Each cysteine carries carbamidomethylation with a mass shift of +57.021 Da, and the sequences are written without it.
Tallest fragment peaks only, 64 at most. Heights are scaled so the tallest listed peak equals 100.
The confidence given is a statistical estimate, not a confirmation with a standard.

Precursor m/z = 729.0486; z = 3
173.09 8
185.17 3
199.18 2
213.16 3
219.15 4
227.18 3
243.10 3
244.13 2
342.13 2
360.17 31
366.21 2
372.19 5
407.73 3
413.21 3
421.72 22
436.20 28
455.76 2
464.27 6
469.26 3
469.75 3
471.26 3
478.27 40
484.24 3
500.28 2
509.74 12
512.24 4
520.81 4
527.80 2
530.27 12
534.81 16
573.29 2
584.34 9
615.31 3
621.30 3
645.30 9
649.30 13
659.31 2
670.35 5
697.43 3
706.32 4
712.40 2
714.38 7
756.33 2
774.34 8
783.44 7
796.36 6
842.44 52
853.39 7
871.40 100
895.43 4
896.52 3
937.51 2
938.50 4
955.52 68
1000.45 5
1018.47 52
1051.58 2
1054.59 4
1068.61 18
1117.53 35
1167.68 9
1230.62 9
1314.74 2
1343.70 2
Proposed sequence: TAAQKDVQIIVFPEDGIHGF
Certainty: 99%
Close rivals: none
Calculated monoisotopic mass: 2184.1215 Da | Precursor error: +1.1 ppm | Bonds covered: 15 of 19 | Species: Homo sapiens | Precursor neutral mass: 2184.124 Da | Peptide ends: one end was not made by the enzyme | Order not fixed by the main ion series: T1-A2, G16-I17, H18-F20
Explained peaks:
173.09 8 b2
185.17 3 int(IV-CO)
199.18 2 int(II-CO)
213.16 3 int(IV)
219.15 4 unknown
227.18 3 int(II)
243.10 3 unknown
244.13 2 b3
342.13 2 int(PED)
360.17 31 y3
366.21 2 unknown
372.19 5 b4
407.73 3 unknown
413.21 3 b8-NH3++
421.72 22 b8++
436.20 28 y8++
455.76 2 unknown
464.27 6 unknown
469.26 3 b9-H2O++
469.75 3 b9-NH3++
471.26 3 int(QKDV)
478.27 40 b9++
484.24 3 unknown
500.28 2 b5
509.74 12 y9++
512.24 4 int(PEDGI)
520.81 4 unknown
527.80 2 unknown
530.27 12 y5
534.81 16 b10++
573.29 2 unknown
584.34 9 b11++
615.31 3 b6
621.30 3 unknown
645.30 9 y6
649.30 13 int(PEDGIH)
659.31 2 unknown
670.35 5 unknown
697.43 3 unknown
706.32 4 unknown
712.40 2 unknown
714.38 7 b7
756.33 2 y7-H2O
774.34 8 y7
783.44 7 unknown
796.36 6 unknown
842.44 52 b8
853.39 7 y8-H2O
871.40 100 y8
895.43 4 unknown
896.52 3 unknown
937.51 2 b9-H2O
938.50 4 b9-NH3
955.52 68 b9
1000.45 5 y9-H2O
1018.47 52 y9
1051.58 2 b10-NH3
1054.59 4 unknown
1068.61 18 b10
1117.53 35 y10
1167.68 9 b11
1230.62 9 y11
1314.74 2 b12
1343.70 2 y12

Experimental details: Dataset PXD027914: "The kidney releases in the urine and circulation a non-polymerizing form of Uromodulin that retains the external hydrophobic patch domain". The sample analysed here came from Homo sapiens. Experimental condition: method: Orbitrap Fusion Lumos, chymotrypsin digest, EThcD. Proteolysis was carried out with chymotrypsin. Precursor fragmentation: HCD.